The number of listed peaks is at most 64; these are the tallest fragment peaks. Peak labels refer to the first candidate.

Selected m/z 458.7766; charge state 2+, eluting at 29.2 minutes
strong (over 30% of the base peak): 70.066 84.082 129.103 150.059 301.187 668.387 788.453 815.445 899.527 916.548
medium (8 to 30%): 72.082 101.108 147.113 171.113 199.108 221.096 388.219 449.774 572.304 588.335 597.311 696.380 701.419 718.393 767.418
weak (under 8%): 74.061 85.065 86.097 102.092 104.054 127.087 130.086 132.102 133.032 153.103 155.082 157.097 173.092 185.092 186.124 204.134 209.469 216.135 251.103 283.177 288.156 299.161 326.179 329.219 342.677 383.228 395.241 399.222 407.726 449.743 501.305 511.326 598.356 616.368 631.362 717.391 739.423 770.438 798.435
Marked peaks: {"147.113": "y1", "204.134": "y2", "301.187": "y3", "388.219": "y4", "501.305": "y5", "588.335": "y6", "701.419": "y7", "788.453": "y8", "216.135": "b2", "329.219": "b3", "616.368": "b6", "770.438": "b8", "129.103": "y1-H2O", "130.086": "y1-NH3", "186.124": "y2-H2O", "283.177": "y3-H2O", "199.108": "b2-NH3", "399.222": "b4-NH3", "511.326": "b5-H2O", "598.356": "b6-H2O", "101.108": "a1", "449.774": "prec-H2O^2", "916.548": "prec", "288.156": "SLS internal", "70.066": "imm. P", "84.082": "imm. K-NH3", "86.097": "imm. L/I"}
Candidate: KSLSLSPGK
Conf.: confident
Mods: none
Formula: C40H73N11O13
Explained intensity: 61%
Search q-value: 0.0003
Source protein: Immunoglobulin gamma-1 heavy chain (P0DOX5)
Position in protein: 441-449
Species: Homo sapiens
Neutral mass: 915.539 Da
Residues whose order the peaks leave open: none

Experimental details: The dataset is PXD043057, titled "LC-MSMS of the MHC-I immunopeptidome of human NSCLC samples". The sample comes from Homo sapiens. Conditions of this sample: material: lung tumor tissue; clinical group: non-small cell lung carcinoma; extract: MHC class I immunoprecipitation (W6/32), eluted peptides. No protease digestion was performed before the peptides were measured. What were the spectra measured on? orbitrap.